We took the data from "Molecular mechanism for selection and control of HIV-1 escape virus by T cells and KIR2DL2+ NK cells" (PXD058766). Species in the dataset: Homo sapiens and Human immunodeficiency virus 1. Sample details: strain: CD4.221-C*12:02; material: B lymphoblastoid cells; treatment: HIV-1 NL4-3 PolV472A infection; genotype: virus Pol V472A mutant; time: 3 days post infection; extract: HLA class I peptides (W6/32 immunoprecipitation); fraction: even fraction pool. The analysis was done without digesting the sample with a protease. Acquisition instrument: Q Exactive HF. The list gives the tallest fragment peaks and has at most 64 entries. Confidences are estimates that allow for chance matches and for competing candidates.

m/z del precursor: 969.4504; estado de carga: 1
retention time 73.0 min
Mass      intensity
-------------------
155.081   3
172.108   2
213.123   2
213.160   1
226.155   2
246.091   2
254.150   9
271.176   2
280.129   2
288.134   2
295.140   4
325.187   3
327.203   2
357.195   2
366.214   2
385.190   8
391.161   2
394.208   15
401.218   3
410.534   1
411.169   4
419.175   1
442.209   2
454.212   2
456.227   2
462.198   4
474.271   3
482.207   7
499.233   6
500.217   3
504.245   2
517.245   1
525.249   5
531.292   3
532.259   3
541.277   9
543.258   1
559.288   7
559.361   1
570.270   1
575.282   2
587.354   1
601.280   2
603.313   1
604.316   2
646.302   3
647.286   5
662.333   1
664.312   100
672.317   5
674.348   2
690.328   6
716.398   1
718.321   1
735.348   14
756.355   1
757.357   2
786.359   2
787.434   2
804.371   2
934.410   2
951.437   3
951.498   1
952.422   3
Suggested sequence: FSAPGVMNF [99%]
Mods: none
Theoretical neutral mass: 968.4426 Da
Mass error: +0.6 ppm
Share of listed intensity explained: 66%
Backbone bonds with an ion: 5 of 8
Species: Homo sapiens
Peak identities:
- 280.129: y2
- 411.169: y3
- 664.312: y6
- 735.348: y7
- 559.288: b6
- 690.328: b7
- 804.371: b8
- 647.286: y6-NH3
- 718.321: y7-NH3
- 385.190: b4-H2O
- 442.209: b5-H2O
- 541.277: b6-H2O
- 672.317: b7-H2O
- 786.359: b8-H2O
- 531.292: a6
- 662.333: a7
- 951.437: parent-H2O
- 952.422: parent-NH3
- 155.081: internal PG
- 246.091: internal MN
- 254.150: internal PGV
- 325.187: internal APGV
- 499.233: internal PGVMN